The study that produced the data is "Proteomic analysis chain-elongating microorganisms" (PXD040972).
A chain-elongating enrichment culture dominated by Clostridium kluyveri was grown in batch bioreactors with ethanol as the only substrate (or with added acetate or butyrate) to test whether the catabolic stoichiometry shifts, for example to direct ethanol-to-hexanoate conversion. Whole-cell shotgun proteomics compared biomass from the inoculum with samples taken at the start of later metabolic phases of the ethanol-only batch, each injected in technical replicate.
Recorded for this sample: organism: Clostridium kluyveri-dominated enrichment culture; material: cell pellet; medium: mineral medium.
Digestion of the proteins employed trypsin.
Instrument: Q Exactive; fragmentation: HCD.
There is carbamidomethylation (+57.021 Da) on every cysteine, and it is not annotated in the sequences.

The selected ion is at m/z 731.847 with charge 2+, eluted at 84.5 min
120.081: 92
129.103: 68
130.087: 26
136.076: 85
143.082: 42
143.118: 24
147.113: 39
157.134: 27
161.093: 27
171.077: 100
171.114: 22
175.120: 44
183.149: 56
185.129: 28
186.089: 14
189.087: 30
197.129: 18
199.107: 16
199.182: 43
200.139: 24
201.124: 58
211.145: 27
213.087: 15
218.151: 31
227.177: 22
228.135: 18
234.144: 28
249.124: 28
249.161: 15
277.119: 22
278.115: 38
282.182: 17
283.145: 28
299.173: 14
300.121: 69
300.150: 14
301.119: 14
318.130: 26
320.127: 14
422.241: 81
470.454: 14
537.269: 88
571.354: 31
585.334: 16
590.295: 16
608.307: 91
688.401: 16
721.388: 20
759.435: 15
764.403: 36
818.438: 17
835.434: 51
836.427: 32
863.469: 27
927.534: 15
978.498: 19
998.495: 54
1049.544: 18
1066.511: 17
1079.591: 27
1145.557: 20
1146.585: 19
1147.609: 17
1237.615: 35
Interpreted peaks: 171.077 b_2-H2O, 120.081 imm(F), 608.307 y_6, 537.269 y_5, 136.076 imm(Y), 422.241 y_4, 300.121 b_3-H2O, 129.103 y_1-H2O, 201.124 y_2-NH3, 998.495 y_9, 835.434 y_8, 147.113 y_1, 278.115 int. YN, 218.151 y_2, 189.087 b_2, 249.124 int. EF-CO, 185.129 int. IA, 161.093 a_2, 157.134 int. IA-CO, 318.130 b_3, 130.087 y_1-NH3, 200.139 y_2-H2O, 277.119 int. EF, 1145.557 y_10, 721.388 y_7, 228.135 int. NI, 299.173 int. NIA, 320.127 int. N(deam)GF
Proposed peptide: STEFYNIAN(deam)GFAK 0.99
Monoisotopic mass: 1461.6776 Da
Neutral mass: 1461.679 Da